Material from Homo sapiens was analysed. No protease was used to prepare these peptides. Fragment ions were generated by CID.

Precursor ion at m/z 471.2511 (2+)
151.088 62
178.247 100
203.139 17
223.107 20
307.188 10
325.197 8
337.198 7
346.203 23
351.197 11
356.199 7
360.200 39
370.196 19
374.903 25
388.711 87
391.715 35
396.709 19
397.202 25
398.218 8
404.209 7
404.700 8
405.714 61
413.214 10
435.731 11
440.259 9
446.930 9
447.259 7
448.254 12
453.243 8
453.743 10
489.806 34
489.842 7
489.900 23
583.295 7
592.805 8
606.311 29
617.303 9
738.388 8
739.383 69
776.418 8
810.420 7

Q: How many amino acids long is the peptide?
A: A total of 9 residues.

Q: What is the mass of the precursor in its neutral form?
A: (m/z − 1.00728) × 2 = 940.488 Da.

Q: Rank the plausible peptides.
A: APRHGSLGF [very strong, 99%]

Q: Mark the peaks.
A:
- 388.711: b8^2+
- 151.088: b2-H2O
- 360.200: b7^2+
- 606.311: b6
- 223.107: y2
- 351.197: b7-H2O^2+
- 435.731: y8^2+
- 307.188: b3-H2O
- 617.303: y6
- 325.197: b3
- 776.418: b8

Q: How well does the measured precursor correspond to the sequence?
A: The m/z should be 471.2512 in theory, so the error is -0.3 ppm.

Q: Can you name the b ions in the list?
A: b3, b6, b7 and b8.

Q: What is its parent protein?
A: Large ribosomal subunit protein uL3 (RPL3, P39023), residues 8 to 16.

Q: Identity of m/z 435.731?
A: The peak at m/z 435.731 is the ion y8^2+, which here means the last 8 residues (PRHGSLGF), charge 2+.